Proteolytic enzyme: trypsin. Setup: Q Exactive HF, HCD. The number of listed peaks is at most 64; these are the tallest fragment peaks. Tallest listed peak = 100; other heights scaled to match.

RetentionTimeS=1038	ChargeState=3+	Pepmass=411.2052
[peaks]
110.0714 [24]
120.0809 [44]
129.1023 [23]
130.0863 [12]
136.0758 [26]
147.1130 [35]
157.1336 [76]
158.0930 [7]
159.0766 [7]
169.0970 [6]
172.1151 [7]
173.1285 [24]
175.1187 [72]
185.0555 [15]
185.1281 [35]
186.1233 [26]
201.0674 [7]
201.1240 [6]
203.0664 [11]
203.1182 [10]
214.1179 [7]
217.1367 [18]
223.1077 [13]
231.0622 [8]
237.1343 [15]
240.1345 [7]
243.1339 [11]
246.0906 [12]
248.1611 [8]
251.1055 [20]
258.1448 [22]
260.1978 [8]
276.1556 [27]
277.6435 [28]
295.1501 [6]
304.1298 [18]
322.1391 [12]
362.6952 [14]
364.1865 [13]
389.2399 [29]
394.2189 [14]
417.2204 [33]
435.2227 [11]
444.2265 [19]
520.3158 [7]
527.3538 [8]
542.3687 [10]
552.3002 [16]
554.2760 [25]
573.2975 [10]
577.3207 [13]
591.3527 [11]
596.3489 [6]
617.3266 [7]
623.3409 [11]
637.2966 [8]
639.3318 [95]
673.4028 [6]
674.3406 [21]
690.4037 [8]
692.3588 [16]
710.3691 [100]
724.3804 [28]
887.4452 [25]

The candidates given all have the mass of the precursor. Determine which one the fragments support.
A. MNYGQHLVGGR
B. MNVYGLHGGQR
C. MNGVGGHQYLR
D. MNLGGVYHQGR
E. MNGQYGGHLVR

Best fit: B
Matched b and y ions stand at 2 for A, 9 for B, 2 for C, 2 for D and 2 for E.

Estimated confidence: almost certain
Annotated peaks:
110.07,immonium H
136.08,immonium Y
158.09,y1-NH3
175.12,y1
246.09,b2
277.64,y5 2+
362.70,y7 2+
417.22,y4
444.23,y8 2+
554.28,y5
724.38,y7
887.45,y8